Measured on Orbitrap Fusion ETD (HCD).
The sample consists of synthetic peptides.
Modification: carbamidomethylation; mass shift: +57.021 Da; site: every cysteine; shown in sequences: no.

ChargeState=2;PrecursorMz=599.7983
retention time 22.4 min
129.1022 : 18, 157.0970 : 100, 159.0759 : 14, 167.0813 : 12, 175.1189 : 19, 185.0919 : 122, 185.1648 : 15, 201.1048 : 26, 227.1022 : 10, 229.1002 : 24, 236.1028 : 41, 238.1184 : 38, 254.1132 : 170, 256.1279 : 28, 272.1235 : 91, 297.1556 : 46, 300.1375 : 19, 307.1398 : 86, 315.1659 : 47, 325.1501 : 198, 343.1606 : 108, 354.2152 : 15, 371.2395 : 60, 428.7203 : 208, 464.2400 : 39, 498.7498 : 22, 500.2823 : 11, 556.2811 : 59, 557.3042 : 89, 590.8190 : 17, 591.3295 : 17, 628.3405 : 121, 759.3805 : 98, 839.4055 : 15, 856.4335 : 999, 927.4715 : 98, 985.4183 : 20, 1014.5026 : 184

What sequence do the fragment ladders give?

At charge 2+, a precursor m/z of 599.7983 gives a neutral mass of 1197.582 Da.

y ions read from the C-terminal end; the starting point is water plus a proton (19.018):
y1 175.1189: +156.1011 = R
y3 371.2395: +196.1206 = a gap that fits P + V (order open)
y4 500.2823: +129.0428 = E
y5 557.3042: +57.0219 = G
y6 628.3405: +71.0363 = A
y7 759.3805: +131.0400 = M
y8 856.4335: +97.0530 = P
y9 927.4715: +71.0380 = A
y10 1014.5026: +87.0311 = S
From: last y ion; to: whole peptide (MH+); difference: 184.09 = a gap that fits P + S (order open)

In the b series, reading runs from the N-terminus and begins at a proton (1.007):
b2 185.0919: +184.0846 = a gap that fits P + S (order open)
b3 272.1235: +87.0316 = S
b4 343.1606: +71.0371 = A

These singly charged ions give only part of the sequence: [184.0846]SAPMAGE[196.1206]R.

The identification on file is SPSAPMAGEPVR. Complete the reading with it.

Gap 184.0846 -> SP (184.085)
Gap 196.1206 -> PV (196.121)
Whole peptide: calculated 1197.581 Da, measured 1197.582.

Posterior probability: 0.99
Annotated peaks:
y(1)	175.1189
y(3)	371.2395
y(4)	500.2823
y(5)	557.3042
y(6)	628.3405
y(7)	759.3805
y(8)	856.4335
y(8) 2+	428.7203
y(9)	927.4715
y(9) 2+	464.2400
y(10)	1014.5026
y(11) 2+	556.2811
b(2)	185.0919
b(3)	272.1235
b(4)	343.1606
y(3)-NH3	354.2152
y(8)-NH3	839.4055
y(10)-H2O 2+	498.7498
b(2)-H2O	167.0813
b(3)-H2O	254.1132
b(4)-H2O	325.1501
a(2)	157.0970
a(4)	315.1659
int SA	159.0759
int PM-CO	201.1048
int EP	227.1022
int PM	229.1002
int PSA-H2O	238.1184
int PSA	256.1279
int APM	300.1375